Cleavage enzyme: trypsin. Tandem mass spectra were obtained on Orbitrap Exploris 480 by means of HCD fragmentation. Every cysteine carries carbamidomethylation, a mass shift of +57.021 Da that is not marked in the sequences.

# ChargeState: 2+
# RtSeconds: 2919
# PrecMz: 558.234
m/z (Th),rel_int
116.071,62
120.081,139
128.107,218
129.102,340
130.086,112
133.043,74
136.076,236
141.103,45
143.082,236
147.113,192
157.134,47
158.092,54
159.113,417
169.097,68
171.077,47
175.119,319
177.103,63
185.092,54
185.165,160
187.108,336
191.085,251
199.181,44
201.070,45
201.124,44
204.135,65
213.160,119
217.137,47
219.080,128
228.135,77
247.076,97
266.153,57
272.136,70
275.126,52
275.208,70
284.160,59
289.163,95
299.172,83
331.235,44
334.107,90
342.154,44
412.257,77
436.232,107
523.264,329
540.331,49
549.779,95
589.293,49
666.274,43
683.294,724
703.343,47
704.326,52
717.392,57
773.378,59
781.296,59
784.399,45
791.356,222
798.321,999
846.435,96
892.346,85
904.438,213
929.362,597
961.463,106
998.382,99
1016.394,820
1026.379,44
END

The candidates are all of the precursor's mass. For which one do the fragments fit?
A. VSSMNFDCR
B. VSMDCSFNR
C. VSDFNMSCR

Candidate B. How many b and y ions does each candidate match? 4 for A, 10 for B and 4 for C.

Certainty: 99%
Fragment assignments:
y1 175.12
y2 289.16
y3 436.23
y4 523.26
y5 683.29
y5(2+) 342.15
y6 798.32
y7 929.36
y8 1016.39
b2 187.11
y1-NH3 158.09
y2-NH3 272.14
y5-NH3 666.27
y6-NH3 781.30
y8-H2O 998.38
b2-H2O 169.10
a2 159.11
int SM-CO 191.09
int SM-H2O 201.07
int SM 219.08
int MD 247.08
int SMD 334.11
immonium F 120.08
immonium C(cam) 133.04